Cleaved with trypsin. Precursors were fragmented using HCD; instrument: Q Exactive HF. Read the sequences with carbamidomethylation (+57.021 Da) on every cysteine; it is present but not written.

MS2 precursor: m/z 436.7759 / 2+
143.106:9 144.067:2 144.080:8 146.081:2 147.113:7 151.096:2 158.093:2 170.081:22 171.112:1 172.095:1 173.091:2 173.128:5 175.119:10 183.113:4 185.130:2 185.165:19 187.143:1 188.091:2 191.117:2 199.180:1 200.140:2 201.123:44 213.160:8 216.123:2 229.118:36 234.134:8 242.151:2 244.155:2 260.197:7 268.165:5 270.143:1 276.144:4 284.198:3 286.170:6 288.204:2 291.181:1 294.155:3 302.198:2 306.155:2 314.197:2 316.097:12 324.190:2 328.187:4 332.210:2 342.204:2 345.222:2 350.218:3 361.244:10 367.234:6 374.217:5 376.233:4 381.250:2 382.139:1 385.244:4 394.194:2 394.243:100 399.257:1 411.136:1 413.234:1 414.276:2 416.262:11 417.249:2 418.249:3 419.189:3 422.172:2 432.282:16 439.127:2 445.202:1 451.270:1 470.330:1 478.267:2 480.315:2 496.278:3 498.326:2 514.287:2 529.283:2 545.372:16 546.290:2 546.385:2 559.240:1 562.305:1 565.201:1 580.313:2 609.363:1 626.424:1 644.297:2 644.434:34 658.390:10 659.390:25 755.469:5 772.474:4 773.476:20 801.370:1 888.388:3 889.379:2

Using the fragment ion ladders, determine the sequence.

The precursor, m/z 436.7759 with charge state 2+, has neutral mass 871.537 Da.

Stepping through the y ions from the C-terminus, beginning from water plus a proton (19.018):
y1 147.113: +128.095 = K
y2 260.197: +113.084 = L/I
y3 361.244: +101.047 = T
y4 432.282: +71.038 = A
y6 644.434: +212.152 = a gap that fits L/I + V (order open)
y7 773.476: +129.042 = E
From the end of the y ladder to the whole peptide (MH+): 99.07 = V

Starting from a proton (1.007), the b series reads from the N-terminus:
b2 229.118: +228.111 = a gap that fits D + L/I, or E + V, or M + P (order open)
b3 328.187: +99.069 = V

Given the precursor mass, the b ion at 328.187 and the y ion at 432.282 break bonds that are 113.08 apart: L/I

Peptide matched to the spectrum: VEVIATLK, computed mass 871.538 Da. The ladders do not distinguish L from I.

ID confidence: 99%
Annotated peaks: y1 at 147.113, a2 at 201.123, b2 at 229.118, y2 at 260.197, VIA internal at 284.198, EVI-H2O internal at 324.190, b3 at 328.187, EVI internal at 342.204, y3 at 361.244, VIAT internal at 385.244, y4 at 432.282, y6-H2O at 626.424, y6 at 644.434, y7-H2O at 755.469, y7 at 773.476